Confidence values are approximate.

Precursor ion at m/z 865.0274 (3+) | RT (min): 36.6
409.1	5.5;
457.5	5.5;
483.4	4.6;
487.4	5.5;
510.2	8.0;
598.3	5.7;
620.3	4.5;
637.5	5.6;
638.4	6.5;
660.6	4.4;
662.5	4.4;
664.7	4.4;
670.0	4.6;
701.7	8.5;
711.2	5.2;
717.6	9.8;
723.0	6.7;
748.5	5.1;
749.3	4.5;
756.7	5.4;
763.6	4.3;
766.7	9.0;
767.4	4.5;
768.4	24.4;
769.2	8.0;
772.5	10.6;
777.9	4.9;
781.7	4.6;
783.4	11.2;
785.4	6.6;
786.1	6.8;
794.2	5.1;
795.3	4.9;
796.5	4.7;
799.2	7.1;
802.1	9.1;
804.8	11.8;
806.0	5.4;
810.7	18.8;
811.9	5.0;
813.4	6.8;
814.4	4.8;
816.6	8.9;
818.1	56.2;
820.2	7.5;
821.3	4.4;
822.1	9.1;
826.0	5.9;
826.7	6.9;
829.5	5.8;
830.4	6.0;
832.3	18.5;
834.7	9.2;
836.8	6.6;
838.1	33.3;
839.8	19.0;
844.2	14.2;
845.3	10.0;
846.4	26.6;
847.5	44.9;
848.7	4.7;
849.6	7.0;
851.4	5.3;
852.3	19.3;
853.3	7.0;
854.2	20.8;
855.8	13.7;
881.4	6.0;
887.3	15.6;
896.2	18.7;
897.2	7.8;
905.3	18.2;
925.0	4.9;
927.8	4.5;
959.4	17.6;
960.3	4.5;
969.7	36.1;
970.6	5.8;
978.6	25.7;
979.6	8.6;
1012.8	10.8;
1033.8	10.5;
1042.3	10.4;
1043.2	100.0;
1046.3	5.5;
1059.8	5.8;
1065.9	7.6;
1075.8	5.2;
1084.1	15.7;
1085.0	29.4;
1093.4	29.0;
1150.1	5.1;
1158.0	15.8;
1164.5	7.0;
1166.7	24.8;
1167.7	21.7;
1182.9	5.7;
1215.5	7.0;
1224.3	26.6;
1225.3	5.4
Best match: RGHNDGEDSLTHTDVSSFQTM(+15.99)DQ
Probability correct: 0.99
Precursor mass error: -6.9 ppm; Explained intensity: 25%; Cleavages seen: 8 of 22; Protein: Myeloid leukemia factor 1 (MLF1, P58340); Observed mass: 2592.060 Da; Peptide ends: one end was not made by the enzyme
Fragment matches:
* 409.1 = y3
* 510.2 = y4
* 638.4 = y5
* 785.4 = y6
* 959.4 = y8
* 881.4 = b8
* 818.1 = b15++
* 978.6 = b18++
* 1093.4 = b20++
* 1166.7 = b21++
* 1224.3 = b22++
* 816.6 = b22+++
* 969.7 = b18-H2O++
* 1084.1 = b20-H2O++
* 905.3 = b17++ or y16-H2O++
* 960.3 = y8 isotope

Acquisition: Origin (species): Homo sapiens. The protease here was trypsin. The peptide ions were fragmented by CID; the mass spectrometer was LTQ Orbitrap Velos. Fragment tolerance: 0.5 m/z.